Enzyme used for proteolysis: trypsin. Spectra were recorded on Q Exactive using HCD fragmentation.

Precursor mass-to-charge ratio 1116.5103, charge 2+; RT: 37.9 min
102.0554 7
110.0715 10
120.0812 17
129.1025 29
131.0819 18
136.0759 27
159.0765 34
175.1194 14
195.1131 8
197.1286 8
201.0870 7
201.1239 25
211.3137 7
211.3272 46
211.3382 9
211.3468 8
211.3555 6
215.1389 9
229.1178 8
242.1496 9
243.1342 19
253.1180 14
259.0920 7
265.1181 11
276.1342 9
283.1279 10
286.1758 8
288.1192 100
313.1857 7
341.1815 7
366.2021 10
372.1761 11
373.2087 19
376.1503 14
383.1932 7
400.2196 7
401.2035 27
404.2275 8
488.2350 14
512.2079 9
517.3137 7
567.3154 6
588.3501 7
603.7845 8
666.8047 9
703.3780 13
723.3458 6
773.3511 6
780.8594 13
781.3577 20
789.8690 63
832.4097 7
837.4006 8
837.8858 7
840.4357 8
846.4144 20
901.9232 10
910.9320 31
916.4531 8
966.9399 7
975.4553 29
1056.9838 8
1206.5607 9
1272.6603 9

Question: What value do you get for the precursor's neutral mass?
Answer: That works out to 2231.006 Da: (m/z − 1.00728) × 2.

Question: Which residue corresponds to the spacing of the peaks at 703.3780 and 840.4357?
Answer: The match is histidine (H): gap 137.0577, residue mass 137.0589.

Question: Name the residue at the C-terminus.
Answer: Residue: threonine (T).

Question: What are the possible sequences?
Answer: KFQLADHNHDGSLDLEEYT (high, 99%)

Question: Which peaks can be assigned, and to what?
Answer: 102.0554 [y1-H2O], 110.0715 [immonium H], 120.0812 [immonium F], 136.0759 [immonium Y], 265.1181 [y2-H2O], 283.1279 [y2], 313.1857 [internal QLA], 372.1761 [internal LEE], 404.2275 [b3], 517.3137 [b4], 588.3501 [b5], 603.7845 [b10^2], 666.8047 [b12-H2O^2], 703.3780 [b6], 723.3458 [b13-H2O^2], 780.8594 [b14-H2O^2], 781.3577 [b14-NH3^2], 789.8690 [b14^2], 837.4006 [b15-H2O^2], 840.4357 [b7], 846.4144 [b15^2], 901.9232 [b16-H2O^2], 910.9320 [b16^2], 966.9399 [b17-NH3^2], 975.4553 [b17^2], 1056.9838 [b18^2], 1206.5607 [b10]

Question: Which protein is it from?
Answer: Reticulocalbin-3 (BOX15_Mlig024316g1, A0A267GP25), residues 169 to 187.

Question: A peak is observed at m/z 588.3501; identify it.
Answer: That's b5 at m/z 588.3501, in other words the first 5 residues (KFQLA), charge 1+.